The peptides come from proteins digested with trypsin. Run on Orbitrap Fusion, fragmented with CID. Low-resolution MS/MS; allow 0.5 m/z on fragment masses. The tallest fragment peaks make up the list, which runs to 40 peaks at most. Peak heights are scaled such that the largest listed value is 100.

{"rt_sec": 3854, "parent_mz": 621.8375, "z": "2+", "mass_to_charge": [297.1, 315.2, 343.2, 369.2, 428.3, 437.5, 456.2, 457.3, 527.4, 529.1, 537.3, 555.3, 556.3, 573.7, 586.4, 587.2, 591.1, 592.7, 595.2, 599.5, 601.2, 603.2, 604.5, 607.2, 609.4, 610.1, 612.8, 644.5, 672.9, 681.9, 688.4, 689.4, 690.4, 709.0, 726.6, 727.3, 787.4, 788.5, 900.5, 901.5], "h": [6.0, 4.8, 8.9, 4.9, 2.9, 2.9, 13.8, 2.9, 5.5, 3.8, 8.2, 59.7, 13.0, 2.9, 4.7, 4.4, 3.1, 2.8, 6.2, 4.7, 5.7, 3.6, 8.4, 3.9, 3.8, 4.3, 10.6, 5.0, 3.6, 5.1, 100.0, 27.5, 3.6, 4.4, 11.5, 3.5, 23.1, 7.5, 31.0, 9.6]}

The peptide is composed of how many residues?
It has 12 residues.

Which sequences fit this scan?
ADGVLVPLDMGR
Match confidence: 99%

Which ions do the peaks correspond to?
  315.2 a4
  343.2 b4
  428.3 a5
  456.2 b5
  457.3 b5+i
  527.4 a6
  537.3 b6-H2O
  555.3 b6
  556.3 b6+i
  586.4 y11²⁺
  612.8 precursor-H2O²⁺
  688.4 y6
  689.4 y6+i
  787.4 y7
  788.5 y7+i
  900.5 y8
  901.5 y8+i

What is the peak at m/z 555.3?
Identity of m/z 555.3: b6 - the first 6 residues (ADGVLV), charge 1+.

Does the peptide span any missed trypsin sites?
It has none.